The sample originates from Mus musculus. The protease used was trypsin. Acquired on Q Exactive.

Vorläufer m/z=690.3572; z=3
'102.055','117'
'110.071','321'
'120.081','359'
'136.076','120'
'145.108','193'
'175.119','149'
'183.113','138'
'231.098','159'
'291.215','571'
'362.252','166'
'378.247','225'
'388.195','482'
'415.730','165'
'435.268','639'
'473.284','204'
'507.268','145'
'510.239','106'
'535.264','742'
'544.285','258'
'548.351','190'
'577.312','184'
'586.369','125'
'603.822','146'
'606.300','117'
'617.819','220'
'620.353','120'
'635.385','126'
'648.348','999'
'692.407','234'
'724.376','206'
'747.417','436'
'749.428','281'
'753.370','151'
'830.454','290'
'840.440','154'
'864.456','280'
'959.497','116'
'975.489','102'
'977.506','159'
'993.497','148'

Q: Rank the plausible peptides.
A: {"(+144.10)-GADFLVTEVEN(+0.98)GGSLGSK(+144.10)": "99%"}

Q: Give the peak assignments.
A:
* 291.215 = y1
* 378.247 = y2
* 435.268 = y3
* 548.351 = y4
* 635.385 = y5
* 692.407 = y6
* 749.428 = y7
* 864.456 = y8
* 993.497 = y9
* 388.195 = b3
* 535.264 = b4
* 648.348 = b5
* 747.417 = b6
* 977.506 = b8
* 975.489 = y9-18
* 830.454 = b7-18
* 959.497 = b8-18
* 507.268 = a4
* 620.353 = a5
* 231.098 = internal TE
* 102.055 = E immonium
* 120.081 = F immonium
* 145.108 = tag ion

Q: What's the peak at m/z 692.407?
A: You are looking at y6 at m/z 692.407, which corresponds to the last 6 residues (GSLGSK), charge 1+.

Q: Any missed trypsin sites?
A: No.